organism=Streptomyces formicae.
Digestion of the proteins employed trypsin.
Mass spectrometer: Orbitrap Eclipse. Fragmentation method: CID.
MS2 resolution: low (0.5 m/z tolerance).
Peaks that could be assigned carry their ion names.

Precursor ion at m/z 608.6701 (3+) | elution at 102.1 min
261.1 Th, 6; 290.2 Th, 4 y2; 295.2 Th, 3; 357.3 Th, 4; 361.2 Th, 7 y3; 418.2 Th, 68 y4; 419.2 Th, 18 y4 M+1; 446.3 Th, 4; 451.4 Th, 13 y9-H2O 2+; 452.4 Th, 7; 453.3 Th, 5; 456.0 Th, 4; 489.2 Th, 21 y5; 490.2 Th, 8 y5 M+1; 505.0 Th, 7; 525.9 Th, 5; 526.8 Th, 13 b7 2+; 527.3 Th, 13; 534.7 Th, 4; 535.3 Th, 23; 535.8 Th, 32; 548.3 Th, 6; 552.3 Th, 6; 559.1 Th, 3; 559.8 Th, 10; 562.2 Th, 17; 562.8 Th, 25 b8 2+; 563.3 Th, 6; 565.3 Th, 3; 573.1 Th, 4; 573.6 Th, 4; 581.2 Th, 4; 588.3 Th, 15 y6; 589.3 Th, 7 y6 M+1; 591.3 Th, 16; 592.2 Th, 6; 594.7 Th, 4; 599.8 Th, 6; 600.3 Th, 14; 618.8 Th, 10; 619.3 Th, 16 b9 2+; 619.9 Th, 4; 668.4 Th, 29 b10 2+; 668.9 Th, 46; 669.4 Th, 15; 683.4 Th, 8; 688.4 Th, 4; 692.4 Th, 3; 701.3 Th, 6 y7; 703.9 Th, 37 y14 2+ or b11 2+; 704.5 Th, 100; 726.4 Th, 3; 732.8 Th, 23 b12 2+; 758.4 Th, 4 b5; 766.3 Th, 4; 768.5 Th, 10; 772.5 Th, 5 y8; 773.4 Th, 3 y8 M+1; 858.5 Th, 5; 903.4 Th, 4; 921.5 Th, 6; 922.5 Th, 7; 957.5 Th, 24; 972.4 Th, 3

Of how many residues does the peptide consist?
The peptide is 15 residues long.

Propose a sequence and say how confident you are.
(tmtpro)-IPDGAFFALVAGADR [0.99]